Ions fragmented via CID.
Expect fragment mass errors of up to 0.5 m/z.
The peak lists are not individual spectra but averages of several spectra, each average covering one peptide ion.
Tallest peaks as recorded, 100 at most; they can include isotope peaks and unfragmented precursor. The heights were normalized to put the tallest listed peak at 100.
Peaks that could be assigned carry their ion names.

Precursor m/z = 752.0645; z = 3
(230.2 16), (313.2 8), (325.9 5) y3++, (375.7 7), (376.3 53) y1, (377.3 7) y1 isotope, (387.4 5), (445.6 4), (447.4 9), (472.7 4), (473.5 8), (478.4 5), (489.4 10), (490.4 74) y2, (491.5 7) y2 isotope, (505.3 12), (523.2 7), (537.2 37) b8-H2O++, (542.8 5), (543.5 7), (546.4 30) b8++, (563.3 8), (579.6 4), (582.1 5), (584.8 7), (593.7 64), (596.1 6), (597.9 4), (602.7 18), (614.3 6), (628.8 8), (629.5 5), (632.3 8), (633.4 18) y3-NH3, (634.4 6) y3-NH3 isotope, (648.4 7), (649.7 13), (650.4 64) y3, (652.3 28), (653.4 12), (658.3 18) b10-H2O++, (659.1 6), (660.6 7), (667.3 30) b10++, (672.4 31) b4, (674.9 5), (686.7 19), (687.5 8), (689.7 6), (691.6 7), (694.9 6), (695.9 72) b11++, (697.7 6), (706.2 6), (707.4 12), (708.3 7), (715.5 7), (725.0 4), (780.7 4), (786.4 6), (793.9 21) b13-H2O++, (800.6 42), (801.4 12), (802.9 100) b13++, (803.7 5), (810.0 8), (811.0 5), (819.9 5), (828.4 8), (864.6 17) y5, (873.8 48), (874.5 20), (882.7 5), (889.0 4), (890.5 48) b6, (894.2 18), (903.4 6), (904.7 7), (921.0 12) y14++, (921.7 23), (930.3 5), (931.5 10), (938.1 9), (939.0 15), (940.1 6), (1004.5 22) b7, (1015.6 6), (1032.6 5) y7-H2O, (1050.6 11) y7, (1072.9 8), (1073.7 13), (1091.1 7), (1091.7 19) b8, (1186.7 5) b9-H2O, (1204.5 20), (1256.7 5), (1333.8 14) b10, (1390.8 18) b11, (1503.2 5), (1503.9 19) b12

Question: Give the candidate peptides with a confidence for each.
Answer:
#1 (+229.16)-ALEEAFNSLEGITC(+57.02)NK(+229.16) (prob. 99%)

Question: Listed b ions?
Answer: b4, b6, b7, b8, b10, b11, b12 and b13.